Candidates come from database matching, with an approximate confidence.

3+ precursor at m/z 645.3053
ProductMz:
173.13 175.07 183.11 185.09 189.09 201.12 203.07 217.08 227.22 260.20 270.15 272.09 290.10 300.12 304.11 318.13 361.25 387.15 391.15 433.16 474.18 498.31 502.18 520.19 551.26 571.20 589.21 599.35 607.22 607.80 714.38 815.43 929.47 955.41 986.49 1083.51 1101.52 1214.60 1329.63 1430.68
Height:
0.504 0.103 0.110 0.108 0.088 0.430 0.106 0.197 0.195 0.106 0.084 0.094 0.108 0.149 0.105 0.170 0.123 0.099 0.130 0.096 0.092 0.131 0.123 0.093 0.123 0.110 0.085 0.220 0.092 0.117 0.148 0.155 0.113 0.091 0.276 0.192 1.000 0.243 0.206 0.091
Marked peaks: y2+ 260.20 | y3+ 361.25 | y4+ 498.31 | y5+ 599.35 | y6+ 714.38 | y7+ 815.43 | y8+ 929.47 | y9+ 986.49 | y10+ 1101.52 | y10++ 551.26 | y11+ 1214.60 | y11++ 607.80 | y12+ 1329.63 | y13+ 1430.68 | b2+ 201.12 | y10-H2O+ 1083.51 | b2-H2O+ 183.11 | b3-H2O+ 270.15 | a2+ 173.13 | internal-SS 175.07 | internal-DT-CO 189.09 | internal-SD 203.07 | internal-DT 217.08 | internal-SSD-H2O 272.09 | internal-SSD 290.10 | internal-DTT-H2O 300.12 | internal-SDT 304.11 | internal-DTT 318.13 | internal-SSDT 391.15 | internal-DTTD 433.16
Interpretation: ISSDTTDLN(deam)GNTDTHTLK
Certainty: secure, 99%
PTMs: deamidation on N9; Elemental formula: C78H128N22O35; Calculated mass: 1932.8912 Da; Precursor mass error: +1.5 ppm; Bond coverage: 13 of 17; Taxon: Danio rerio; Order taken from the database: I1-S2, S3-T5, L17-K18

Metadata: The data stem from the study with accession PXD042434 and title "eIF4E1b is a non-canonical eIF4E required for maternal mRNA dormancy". Species sampled: Danio rerio. The proteins were cleaved with trypsin. Fragmentation | HCD.